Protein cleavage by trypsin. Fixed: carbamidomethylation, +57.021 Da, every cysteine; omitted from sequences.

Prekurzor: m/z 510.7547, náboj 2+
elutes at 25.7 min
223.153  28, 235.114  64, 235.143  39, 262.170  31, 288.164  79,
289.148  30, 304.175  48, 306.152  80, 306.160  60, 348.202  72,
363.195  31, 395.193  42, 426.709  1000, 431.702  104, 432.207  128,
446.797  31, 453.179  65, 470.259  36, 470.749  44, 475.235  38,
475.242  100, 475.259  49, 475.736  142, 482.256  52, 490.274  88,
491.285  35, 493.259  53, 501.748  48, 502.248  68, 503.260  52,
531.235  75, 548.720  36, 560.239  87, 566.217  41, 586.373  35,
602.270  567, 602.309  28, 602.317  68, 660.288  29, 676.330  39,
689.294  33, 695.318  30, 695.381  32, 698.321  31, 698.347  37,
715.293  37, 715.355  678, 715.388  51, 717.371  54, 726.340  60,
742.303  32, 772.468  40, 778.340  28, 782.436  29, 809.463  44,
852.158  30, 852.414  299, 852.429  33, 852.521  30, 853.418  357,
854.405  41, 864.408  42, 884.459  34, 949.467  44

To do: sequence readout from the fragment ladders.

The precursor is at m/z 510.7547, its charge is 2+, and its neutral mass is 1019.495 Da.

Beginning at water plus a proton (19.018), read the y ions from the C-terminus:
y? 531.235: +512.217 = residues not identified by this step
y? 602.270: +71.035 = A
y? 715.355: +113.085 = L/I
y? 852.414: +137.059 = H
y? 949.467: +97.053 = P
What is left from the last y ion to MH+: 71.04 = A

b-ion series, N-terminus onward, starting at 1.007 (a proton):
b? 306.152: +305.145 = residues not identified by this step
b? 490.274: +184.122 = a gap (could be A + L/I, in either order)
Final b -> MH+ less water: 512.22 = residues not identified by this step

Putting the steps together: APHLA<gap 512.217>. This is not a full sequence. L is written for L/I.

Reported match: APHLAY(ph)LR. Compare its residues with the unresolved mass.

512.217 = Y(ph)LR (calculated 512.215)
Total: 1019.495 Da calculated, 1019.495 Da from the precursor.

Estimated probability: 0.99
Fragment assignments:
306.152 b3
348.202 internal PHL
426.709 y6(2+)
475.235 y7(2+)
490.274 b5
501.748 prec-18(2+)
502.248 prec-17(2+)
531.235 y3
602.270 y4
698.321 y5-17
715.293 b6-18
715.355 y5
852.414 y6
949.467 y7